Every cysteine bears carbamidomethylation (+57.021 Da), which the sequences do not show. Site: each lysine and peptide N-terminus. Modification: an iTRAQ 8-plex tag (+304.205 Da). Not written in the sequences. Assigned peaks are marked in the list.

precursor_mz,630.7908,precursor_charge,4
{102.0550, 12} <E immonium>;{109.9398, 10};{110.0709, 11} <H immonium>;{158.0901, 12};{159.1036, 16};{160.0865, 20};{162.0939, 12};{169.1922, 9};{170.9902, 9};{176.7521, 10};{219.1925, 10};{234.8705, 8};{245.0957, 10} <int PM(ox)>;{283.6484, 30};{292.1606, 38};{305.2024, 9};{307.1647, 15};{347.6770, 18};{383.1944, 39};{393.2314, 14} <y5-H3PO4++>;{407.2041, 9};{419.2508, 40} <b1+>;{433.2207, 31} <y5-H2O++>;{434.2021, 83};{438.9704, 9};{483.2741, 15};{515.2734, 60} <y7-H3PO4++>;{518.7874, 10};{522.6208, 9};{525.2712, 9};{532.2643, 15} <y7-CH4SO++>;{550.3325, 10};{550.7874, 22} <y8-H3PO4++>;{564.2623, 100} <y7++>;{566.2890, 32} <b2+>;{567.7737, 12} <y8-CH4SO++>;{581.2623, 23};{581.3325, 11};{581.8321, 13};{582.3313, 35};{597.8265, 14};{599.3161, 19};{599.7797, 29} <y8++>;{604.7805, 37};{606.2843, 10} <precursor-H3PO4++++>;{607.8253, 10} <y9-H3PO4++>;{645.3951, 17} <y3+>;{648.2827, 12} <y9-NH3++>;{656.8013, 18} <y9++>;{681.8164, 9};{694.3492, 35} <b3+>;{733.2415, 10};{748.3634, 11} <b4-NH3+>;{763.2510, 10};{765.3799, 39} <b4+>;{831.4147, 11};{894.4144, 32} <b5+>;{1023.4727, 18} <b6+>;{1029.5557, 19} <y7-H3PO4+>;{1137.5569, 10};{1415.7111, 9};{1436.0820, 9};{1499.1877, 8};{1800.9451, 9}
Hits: {"NM(ox)QAEENANAPM(ox)S(ph)AGHK": "85%", "NM(ox)QAEENANAP(ox)MS(ph)AGHK": "10%"}
The fragments leave the site open.
Formula: C85[13C]14H163N30[15N]2O38PS2
Calculated monoisotopic mass: 2519.1395 Da
Mass error: -2.2 ppm
Intensity explained: 48%

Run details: The sample was sourced from Phaeodactylum tricornutum. Sample details: material: cells; fraction: fraction 4. MS used: LTQ Orbitrap Velos.